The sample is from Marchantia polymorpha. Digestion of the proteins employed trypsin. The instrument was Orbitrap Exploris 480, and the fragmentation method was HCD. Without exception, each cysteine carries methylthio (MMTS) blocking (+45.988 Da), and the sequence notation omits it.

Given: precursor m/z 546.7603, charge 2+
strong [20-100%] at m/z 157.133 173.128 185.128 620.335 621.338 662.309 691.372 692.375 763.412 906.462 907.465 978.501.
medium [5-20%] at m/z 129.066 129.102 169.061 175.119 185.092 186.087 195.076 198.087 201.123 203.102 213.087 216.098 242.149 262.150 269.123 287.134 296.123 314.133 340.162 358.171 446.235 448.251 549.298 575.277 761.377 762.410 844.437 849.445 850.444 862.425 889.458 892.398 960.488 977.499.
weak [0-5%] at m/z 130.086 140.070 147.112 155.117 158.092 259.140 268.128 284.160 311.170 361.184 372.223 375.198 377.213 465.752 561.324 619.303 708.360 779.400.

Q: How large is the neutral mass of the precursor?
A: From (m/z − 1.00728) × 2 we get 1091.506 Da.

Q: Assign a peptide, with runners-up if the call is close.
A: ETTVSEAAER
Estimated confidence: 99%
Could also be: n/a

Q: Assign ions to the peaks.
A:
158.092,y1-NH3
175.119,y1
203.102,a2
213.087,b2-H2O
287.134,y2-NH3
314.133,b3-H2O
358.171,y3-NH3
375.198,y3
446.235,y4
575.277,y5
662.309,y6
761.377,y7
862.425,y8
Likely interfering peptide: IAGSAAATATTR, charge 2, m/z 545.80; its peaks: b2 185.128, b3 242.149, y3 377.213, y4 448.251, y5 549.298, y6 620.335, y7 691.372, y8 762.410, y9 849.445, y10 906.462, y11 977.499